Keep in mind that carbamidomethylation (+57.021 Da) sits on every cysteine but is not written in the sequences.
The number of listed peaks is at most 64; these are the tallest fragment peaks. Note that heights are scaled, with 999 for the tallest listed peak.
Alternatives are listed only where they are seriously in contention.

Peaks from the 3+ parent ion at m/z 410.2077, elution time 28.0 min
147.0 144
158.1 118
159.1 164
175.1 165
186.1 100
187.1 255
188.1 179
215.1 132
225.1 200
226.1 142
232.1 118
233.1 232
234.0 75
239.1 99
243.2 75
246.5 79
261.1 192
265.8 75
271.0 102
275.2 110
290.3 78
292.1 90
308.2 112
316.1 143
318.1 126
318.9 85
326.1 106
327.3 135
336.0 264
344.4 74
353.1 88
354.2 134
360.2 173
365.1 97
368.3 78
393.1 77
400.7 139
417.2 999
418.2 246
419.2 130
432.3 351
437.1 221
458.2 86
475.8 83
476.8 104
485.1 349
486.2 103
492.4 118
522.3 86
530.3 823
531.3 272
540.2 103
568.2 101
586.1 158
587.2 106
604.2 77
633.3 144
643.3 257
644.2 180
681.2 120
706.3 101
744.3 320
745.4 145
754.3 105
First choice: MESHTIIGQGR
Confidence: near certain
Modifications: none
Precursor error: -1.4 ppm
Bond coverage: 8 of 10
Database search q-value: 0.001
From protein: ABC transporter permease (HMPREF0389_01035, D6GQR0)
Organism: Filifactor alocis
Peak annotations:
158.1 → y1-NH3
175.1 → y1
215.1 → y2-NH3
232.1 → y2
261.1 → b2
265.8 → y5²⁺
360.2 → y3
417.2 → y4
418.2 → y4 13C
432.3 → y8-H2O²⁺
485.1 → b4 or y9²⁺
530.3 → y5
531.3 → y5 13C
568.2 → b5-H2O
586.1 → b5
643.3 → y6
744.3 → y7
745.4 → y7 13C

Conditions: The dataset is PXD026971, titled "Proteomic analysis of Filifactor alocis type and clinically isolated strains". The sample was obtained from Filifactor alocis. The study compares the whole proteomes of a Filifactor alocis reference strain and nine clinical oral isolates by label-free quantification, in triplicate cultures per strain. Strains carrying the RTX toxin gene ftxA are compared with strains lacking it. Conditions of this sample: material: cells; medium: fastidious anaerobe agar; time: 3 days; extract: tryptic digest (PreOmics iST). Enzymatic digestion was performed using trypsin. Instrument: Orbitrap Fusion, HCD. Fragment masses are of low resolution, good to about 0.5 m/z.